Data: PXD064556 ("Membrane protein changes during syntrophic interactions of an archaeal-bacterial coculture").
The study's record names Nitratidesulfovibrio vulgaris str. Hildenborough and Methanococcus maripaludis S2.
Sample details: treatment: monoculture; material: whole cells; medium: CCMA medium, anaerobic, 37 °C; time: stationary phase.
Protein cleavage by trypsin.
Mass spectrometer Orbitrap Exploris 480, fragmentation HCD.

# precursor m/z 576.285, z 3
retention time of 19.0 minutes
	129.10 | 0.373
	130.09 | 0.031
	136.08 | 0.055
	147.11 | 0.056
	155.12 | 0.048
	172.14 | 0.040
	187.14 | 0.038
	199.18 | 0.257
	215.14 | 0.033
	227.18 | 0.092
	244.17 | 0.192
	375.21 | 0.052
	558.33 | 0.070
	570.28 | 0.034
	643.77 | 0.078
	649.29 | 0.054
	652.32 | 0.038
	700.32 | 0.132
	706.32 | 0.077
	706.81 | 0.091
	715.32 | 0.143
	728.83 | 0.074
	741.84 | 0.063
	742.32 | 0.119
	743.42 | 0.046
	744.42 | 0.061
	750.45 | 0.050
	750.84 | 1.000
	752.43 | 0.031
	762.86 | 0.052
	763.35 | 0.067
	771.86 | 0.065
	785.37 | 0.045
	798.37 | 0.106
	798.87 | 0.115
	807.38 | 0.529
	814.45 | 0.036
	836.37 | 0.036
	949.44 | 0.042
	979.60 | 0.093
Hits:
1) ILTIMKEKEAQAENA + a calcium ion in place of two protons (+37.947 Da) (site open) (prob. 40%)
Neutral mass: 1725.833 Da
Labelled peaks:
750.84  y13^2
807.38  y14^2
199.18  a2
700.32  y12^2
742.32  y13-17^2
798.87  y14-17^2
798.37  y14-18^2
227.18  b2
643.77  y11^2
741.84  y13-18^2
187.14  LT-28 internal
570.28  prec-18^3
215.14  LT internal